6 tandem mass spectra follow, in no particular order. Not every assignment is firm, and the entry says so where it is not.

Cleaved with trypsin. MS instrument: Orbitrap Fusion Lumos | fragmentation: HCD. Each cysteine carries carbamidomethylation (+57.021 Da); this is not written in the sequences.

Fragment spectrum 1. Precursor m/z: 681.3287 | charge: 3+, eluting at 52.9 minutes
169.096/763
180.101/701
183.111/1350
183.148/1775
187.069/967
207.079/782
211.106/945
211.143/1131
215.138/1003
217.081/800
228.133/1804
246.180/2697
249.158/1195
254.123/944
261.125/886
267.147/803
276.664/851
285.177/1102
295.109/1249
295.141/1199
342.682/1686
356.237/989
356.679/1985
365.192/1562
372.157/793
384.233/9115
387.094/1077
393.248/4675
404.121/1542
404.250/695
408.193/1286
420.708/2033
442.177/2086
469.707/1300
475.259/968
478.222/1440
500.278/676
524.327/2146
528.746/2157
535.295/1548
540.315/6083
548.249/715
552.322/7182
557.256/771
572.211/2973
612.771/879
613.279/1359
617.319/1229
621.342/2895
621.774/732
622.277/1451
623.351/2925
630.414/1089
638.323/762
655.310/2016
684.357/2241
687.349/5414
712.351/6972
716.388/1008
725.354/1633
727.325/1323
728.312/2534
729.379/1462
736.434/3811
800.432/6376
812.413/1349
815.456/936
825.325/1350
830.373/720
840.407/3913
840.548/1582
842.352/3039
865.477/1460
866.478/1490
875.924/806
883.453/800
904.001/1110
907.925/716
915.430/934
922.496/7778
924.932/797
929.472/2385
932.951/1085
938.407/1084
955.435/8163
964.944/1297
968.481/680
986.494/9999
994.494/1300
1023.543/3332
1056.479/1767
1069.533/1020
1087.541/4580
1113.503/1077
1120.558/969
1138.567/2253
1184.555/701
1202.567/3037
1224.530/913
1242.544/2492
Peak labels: 246.18 = y2 | 393.25 = y3 | 540.32 = y4 | 687.35 = y5 | 800.43 = y6 | 929.47 = y7 | 986.49 = y8 | 1087.54 = y9 | 1202.57 = y10 | 907.93 = y15++ | 964.94 = y16++ | 228.13 = b2 | 384.23 = b3 | 552.32 = b5 | 276.66 = b5++ | 712.35 = b6 | 356.68 = b6++ | 840.41 = b7 | 420.71 = b7++ | 955.44 = b8 | 478.22 = b8++ | 1056.48 = b9 | 528.75 = b9++ | 1113.50 = b10 | 557.26 = b10++ | 1242.54 = b11 | 621.77 = b11++ | 623.35 = y5-CH4SO | 736.43 = y6-CH4SO | 865.48 = y7-CH4SO | 922.50 = y8-CH4SO | 968.48 = y8-H2O | 1023.54 = y9-CH4SO | 1069.53 = y9-H2O | 1138.57 = y10-CH4SO | 1184.56 = y10-H2O | 875.92 = y15-CH4SO++ | 932.95 = y16-CH4SO++ | 211.11 = b2-NH3 | 535.30 = b5-NH3 | 938.41 = b8-NH3 | 469.71 = b8-NH3++ | 548.25 = b10-H2O++ | 1224.53 = b11-H2O | 612.77 = b11-H2O++ | 356.24 = a3 | 524.33 = a5 | 684.36 = a6 | 812.41 = a7 | 169.10 = int. PA | 187.07 = int. GE | 217.08 = int. DT | 261.13 = int. IM(+15.99) | 267.15 = int. FF-CO | 295.11 = int. M(+15.99)F | 295.14 = int. FF | 404.12 = int. CQD | 408.19 = int. IM(+15.99)F | 442.18 = int. M(+15.99)FF | 572.21 = int. PACQD | 866.48 = y7-CH4SO isotope
Proposed sequence: LNRPACQDTGEIM(+15.99)FFVK (confident)
Share of listed intensity explained: 76%
Backbone bonds with an ion: 14 of 16
Termini: one end was not made by the enzyme
Order taken from the database: P4-A5, V16-K17

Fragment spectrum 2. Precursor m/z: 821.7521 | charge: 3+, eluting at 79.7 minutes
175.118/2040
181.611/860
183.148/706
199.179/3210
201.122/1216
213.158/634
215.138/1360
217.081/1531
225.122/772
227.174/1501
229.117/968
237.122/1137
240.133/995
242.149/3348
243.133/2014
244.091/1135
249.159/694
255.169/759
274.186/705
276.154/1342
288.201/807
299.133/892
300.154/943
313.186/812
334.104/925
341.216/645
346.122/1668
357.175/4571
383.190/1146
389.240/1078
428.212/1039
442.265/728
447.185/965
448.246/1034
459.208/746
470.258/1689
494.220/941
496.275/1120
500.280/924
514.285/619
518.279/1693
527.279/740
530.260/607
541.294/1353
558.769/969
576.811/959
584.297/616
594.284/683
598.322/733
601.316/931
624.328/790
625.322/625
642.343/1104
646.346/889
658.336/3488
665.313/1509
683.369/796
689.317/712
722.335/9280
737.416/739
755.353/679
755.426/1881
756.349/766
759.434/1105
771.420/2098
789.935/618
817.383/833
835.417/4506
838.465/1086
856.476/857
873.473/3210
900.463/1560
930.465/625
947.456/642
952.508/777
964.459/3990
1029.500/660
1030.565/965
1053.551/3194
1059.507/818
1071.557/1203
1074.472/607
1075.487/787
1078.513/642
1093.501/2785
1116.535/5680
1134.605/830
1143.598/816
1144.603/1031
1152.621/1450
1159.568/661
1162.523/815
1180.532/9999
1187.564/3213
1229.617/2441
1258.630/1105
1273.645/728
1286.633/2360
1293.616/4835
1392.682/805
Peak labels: 276.15 = y2 | 389.24 = y3 | 518.28 = y4 | 665.31 = y5 | 722.34 = y6 | 835.42 = y7 | 964.46 = y8 | 1093.50 = y9 | 1180.53 = y10 | 1293.62 = y11 | 1392.68 = y12 | 242.15 = b2 | 357.18 = b3 | 470.26 = b4 | 541.29 = b5 | 642.34 = b6 | 755.43 = b7 | 856.48 = b8 | 1071.56 = b11 | 601.32 = y5-CH4SO | 658.34 = y6-CH4SO | 771.42 = y7-CH4SO | 900.46 = y8-CH4SO | 1029.50 = y9-CH4SO | 1075.49 = y9-H2O | 1116.54 = y10-CH4SO | 1162.52 = y10-H2O | 1229.62 = y11-CH4SO | 225.12 = b2-NH3 | 624.33 = b6-H2O | 737.42 = b7-H2O | 838.47 = b8-H2O | 952.51 = b10-H2O | 1053.55 = b11-H2O | 1152.62 = b12-H2O | 442.27 = a4 | 201.12 = int. TV | 213.16 = int. VI | 215.14 = int. TL | 217.08 = int. SE | 229.12 = int. DI | 243.13 = int. EI | 244.09 = int. QD | 300.15 = int. DIA | 334.10 = int. GM(+15.99)E | 346.12 = int. SEE | 428.21 = int. QDIA | 447.19 = int. EIGM(+15.99) | 459.21 = int. ISEE
Proposed sequence: LQDIATLTGGTVISEEIGM(+15.99)ELEK (confident)
Share of listed intensity explained: 66%
Backbone bonds with an ion: 18 of 22
Termini: one end was not made by the enzyme
Order taken from the database: L1-Q2, G9-T11, E22-K23

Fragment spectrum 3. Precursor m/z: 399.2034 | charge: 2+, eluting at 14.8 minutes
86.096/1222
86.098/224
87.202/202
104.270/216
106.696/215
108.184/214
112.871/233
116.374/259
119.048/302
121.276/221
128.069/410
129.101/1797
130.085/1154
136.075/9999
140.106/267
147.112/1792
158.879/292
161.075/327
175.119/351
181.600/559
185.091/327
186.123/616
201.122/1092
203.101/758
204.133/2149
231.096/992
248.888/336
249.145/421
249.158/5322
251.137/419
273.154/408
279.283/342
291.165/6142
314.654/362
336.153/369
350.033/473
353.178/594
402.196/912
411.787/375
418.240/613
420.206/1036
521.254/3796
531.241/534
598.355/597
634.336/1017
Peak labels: 147.11 = y1 | 204.13 = y2 | 291.17 = y3 | 420.21 = y4 | 521.25 = y5 | 634.34 = y6 | 129.10 = y1-H2O | 130.09 = y1-NH3 | 186.12 = y2-H2O | 273.15 = y3-H2O | 402.20 = y4-H2O | 249.16 = a2 | 203.10 = int. TE-CO | 231.10 = int. TE | 86.10 = immonium L/I | 136.08 = immonium Y
Proposed sequence: YITESGK (confident)
Share of listed intensity explained: 78%
Backbone bonds with an ion: 6 of 6
Termini: one end was not made by the enzyme
Order taken from the database: none

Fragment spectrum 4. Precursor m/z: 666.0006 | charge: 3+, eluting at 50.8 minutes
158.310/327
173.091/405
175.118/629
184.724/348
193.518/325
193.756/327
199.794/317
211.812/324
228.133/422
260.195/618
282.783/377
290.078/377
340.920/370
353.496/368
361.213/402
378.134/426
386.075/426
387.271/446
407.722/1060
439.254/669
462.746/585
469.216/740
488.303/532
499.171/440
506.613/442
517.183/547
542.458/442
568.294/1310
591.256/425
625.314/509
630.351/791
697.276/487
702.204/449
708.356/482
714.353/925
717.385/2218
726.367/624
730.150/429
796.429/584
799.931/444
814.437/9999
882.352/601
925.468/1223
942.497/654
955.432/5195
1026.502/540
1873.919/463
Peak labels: 175.12 = y1 | 387.27 = y3 | 630.35 = y5 | 717.39 = y6 | 814.44 = y7 | 407.72 = y7++ | 942.50 = y8 | 439.25 = b4 | 568.29 = b5 | 625.31 = b6 | 726.37 = b7 | 955.43 = b10 | 796.43 = y7-H2O | 925.47 = y8-NH3 | 462.75 = y8-H2O++ | 708.36 = b7-H2O | 228.13 = int. VQ
Proposed sequence: LPQ(+0.98)VEGTGGDVQPSQDLVR (probable)
Share of listed intensity explained: 67%
Backbone bonds with an ion: 11 of 18
Order taken from the database: L1-V4, G8-D10, Q15-D16, L17-V18

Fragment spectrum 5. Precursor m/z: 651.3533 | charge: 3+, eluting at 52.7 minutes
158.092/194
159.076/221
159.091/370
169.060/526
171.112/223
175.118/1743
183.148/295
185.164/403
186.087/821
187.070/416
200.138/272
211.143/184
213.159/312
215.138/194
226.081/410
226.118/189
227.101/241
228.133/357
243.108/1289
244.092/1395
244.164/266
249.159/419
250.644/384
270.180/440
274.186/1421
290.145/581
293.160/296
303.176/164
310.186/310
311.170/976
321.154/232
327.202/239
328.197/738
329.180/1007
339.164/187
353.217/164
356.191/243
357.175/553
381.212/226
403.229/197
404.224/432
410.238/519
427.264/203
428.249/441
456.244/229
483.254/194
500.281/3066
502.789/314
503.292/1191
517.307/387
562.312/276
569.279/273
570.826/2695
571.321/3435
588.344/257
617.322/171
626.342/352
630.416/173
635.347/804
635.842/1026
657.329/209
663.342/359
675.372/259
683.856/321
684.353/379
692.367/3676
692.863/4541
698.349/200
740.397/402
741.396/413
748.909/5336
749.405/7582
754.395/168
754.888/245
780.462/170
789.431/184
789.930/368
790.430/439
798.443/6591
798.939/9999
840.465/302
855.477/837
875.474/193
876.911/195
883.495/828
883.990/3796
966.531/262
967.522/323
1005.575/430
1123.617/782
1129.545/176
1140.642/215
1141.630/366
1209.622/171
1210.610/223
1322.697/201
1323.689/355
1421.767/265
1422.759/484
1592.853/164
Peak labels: 175.12 = y1 | 290.15 = y2 | 1140.64 = y10 | 570.83 = y10++ | 635.35 = y11++ | 692.37 = y12++ | 748.91 = y13++ | 798.44 = y14++ | 883.50 = y16++ | 187.07 = b2 | 244.09 = b3 | 357.18 = b4 | 456.24 = b5 | 158.09 = y1-NH3 | 741.40 = y6-NH3 | 840.47 = y7-NH3 | 1123.62 = y10-NH3 | 562.31 = y10-NH3++ | 626.34 = y11-H2O++ | 683.86 = y12-NH3++ | 740.40 = y13-NH3++ | 789.43 = y14-H2O++ | 789.93 = y14-NH3++ | 169.06 = b2-H2O | 226.08 = b3-H2O | 339.16 = b4-H2O | 159.08 = a2 | 329.18 = a4 | 428.25 = a5 | 270.18 = int. GIV | 327.20 = int. VLN | 684.35 = y12-NH3++ isotope | 692.86 = y12++ isotope | 749.41 = y13++ isotope | 790.43 = y14-NH3++ isotope | 798.94 = y14++ isotope
Proposed sequence: GQ(+0.98)GIVLNEPSVVAIRQDR (unlikely) or GQGIVLN(+0.98)EPSVVAIRQDR (unlikely)
Positional isomers that this scan does not fully resolve.

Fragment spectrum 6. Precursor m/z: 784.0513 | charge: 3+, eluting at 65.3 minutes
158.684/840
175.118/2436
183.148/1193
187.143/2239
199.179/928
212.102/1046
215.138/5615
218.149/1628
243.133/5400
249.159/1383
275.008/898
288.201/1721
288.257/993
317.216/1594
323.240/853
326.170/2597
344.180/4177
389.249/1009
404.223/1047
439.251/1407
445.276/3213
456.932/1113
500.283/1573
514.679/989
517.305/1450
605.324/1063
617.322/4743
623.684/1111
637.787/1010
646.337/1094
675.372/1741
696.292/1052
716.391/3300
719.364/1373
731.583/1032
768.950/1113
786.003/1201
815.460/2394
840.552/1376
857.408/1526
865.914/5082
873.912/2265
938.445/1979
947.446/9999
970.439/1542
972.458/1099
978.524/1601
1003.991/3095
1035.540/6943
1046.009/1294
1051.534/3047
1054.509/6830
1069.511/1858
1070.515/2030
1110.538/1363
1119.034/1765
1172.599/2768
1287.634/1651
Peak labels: no assignments
Proposed sequence: no reliable match